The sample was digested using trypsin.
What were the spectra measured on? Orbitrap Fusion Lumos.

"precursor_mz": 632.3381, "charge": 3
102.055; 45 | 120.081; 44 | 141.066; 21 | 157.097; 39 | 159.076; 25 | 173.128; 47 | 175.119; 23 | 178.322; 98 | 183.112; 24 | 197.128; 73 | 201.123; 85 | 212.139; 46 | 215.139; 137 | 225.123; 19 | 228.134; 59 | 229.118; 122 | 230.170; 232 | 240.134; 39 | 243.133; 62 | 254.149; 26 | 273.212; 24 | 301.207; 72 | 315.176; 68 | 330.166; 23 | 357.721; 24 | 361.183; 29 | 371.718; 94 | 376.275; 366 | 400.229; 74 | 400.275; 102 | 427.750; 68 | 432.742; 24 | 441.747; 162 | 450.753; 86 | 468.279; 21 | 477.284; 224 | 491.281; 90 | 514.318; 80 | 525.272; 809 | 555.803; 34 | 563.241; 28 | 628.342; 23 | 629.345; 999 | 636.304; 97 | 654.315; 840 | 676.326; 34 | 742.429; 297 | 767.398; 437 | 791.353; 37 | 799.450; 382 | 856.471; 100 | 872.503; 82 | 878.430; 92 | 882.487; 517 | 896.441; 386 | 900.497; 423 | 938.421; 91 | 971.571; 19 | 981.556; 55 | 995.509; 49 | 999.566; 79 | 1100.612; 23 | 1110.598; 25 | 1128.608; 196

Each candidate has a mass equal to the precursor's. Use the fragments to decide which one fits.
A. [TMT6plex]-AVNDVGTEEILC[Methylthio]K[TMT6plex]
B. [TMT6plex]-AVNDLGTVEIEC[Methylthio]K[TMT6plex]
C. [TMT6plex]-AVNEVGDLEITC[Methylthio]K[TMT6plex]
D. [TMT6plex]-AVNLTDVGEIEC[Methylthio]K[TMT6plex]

Pick B, [TMT6plex]-AVNDLGTVEIEC[Methylthio]K[TMT6plex]. Matched b and y ion counts: 6 for A, 15 for B, 7 for C and 10 for D.

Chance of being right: 99%
Assignments: {"102.055": "Imm-E", "141.066": "int. GT-H2O", "159.076": "int. GT", "173.128": "int. TV-CO", "183.112": "int. TV-H2O", "201.123": "int. TV", "215.139": "int. EI-CO", "225.123": "int. EI-H2O", "229.118": "int. DL", "230.170": "intact tag", "243.133": "int. EI", "273.212": "a1", "301.207": "b1", "330.166": "int. TVE", "376.275": "y1", "400.275": "b2", "514.318": "b3", "525.272": "y2", "629.345": "b4", "636.304": "y3-H2O", "654.315": "y3", "742.429": "b5", "767.398": "y4", "799.450": "b6", "872.503": "a7", "878.430": "y5-H2O", "882.487": "b7-H2O", "896.441": "y5", "900.497": "b7", "971.571": "a8", "981.556": "b8-H2O", "995.509": "y6", "999.566": "b8", "1100.612": "a9", "1110.598": "b9-H2O", "1128.608": "b9"}